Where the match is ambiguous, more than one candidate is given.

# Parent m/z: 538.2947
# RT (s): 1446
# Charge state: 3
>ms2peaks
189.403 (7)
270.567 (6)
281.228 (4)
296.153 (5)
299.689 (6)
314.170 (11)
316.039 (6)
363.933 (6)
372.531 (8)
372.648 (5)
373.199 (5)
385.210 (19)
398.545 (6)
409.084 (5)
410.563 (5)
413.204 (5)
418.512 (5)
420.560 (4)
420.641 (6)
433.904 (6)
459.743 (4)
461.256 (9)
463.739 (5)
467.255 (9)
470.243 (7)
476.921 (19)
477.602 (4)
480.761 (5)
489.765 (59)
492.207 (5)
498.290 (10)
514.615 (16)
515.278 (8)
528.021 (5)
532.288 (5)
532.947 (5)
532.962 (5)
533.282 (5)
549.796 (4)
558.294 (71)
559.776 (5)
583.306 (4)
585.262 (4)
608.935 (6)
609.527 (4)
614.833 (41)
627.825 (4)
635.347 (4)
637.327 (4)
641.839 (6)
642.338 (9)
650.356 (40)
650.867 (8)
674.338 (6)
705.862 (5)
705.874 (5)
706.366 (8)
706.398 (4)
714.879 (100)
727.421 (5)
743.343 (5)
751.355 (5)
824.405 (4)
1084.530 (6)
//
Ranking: {"AIEALHGH[Carbamidomethyl]ELRPGR": "85%"}
Mods: carbamidomethylation on H8; Monoisotopic mass: 1611.8594 Da; Error: +1.8 ppm; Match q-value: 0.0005; Protein: RNA-binding protein 14 (RBM14, Q96PK6); Measured neutral mass: 1611.862 Da; Residues the ladder does not order: L10-R14
What each peak is:
y5++	299.689
b3	314.170
b4	385.210
y11+++	433.904
y7++	461.256
y12+++	476.921
y8-H2O++	480.761
y8++	489.765
b5	498.290
y13+++	514.615
precursor-H2O+++	532.288
y9++	558.294
y10++	614.833
b6	635.347
y11-NH3++	641.839
y11-NH3++ isotope	642.338
y11++	650.356
y12-H2O++	705.874
y12-NH3++	706.366
y12++	714.879
y6	727.421

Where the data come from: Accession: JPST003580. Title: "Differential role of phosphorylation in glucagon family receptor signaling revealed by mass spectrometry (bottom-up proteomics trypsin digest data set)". The material is from Homo sapiens. Recorded for this sample: strain: FreeStyle 293-F; material: cells; treatment: biotinylated GCGR agonist; dose: 1 µM; time: 10 min. Digestion: trypsin.